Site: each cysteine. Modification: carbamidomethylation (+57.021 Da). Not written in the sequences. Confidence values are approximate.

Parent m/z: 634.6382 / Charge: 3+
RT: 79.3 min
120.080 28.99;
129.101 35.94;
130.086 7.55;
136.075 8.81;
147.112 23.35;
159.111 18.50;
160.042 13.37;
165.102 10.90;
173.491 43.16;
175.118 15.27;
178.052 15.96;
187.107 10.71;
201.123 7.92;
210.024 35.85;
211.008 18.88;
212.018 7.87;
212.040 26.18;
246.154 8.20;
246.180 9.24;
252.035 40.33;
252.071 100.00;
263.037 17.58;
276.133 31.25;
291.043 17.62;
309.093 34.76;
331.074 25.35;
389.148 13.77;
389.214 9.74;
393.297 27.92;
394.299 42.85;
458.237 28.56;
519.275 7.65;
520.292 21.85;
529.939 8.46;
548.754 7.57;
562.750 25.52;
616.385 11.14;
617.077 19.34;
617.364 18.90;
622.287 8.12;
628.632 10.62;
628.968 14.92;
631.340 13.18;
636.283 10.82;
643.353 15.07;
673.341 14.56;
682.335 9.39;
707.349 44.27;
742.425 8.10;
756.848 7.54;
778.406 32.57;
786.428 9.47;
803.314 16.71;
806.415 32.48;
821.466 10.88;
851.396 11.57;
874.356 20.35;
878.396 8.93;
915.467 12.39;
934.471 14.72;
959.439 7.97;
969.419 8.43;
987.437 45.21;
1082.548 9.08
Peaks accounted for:
147.11	y(1)+
631.34	y(5)+
778.41	y(6)+
915.47	y(7)+
458.24	y(7)++
803.31	b(7)+
874.36	b(8)+
987.44	b(9)+
562.75	b(10)++
636.28	b(11)++
756.85	b(13)++
878.40	b(15)++
129.10	y(1)-H2O+
130.09	y(1)-NH3+
1082.55	y(9)-NH3+
969.42	b(9)-H2O+
959.44	a(9)+
628.63	precursor-H2O+++
628.97	precursor-NH3+++
389.21	int(FLQ)
120.08	Imm-F
Ranking:
- EADSREDAIHFLQNEK: very high, 99%
Theoretical neutral mass: 1900.8915 Da
Precursor error: +0.7 ppm
Matched intensity: 30%
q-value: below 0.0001
Taxon: Mus musculus
Order not shown by the fragments: E1-D7, L12-Q13, N14-E15

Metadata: The sample was prepared from Mus musculus. Protein digestion was performed with trypsin. Run on Orbitrap Fusion Lumos, fragmented with HCD.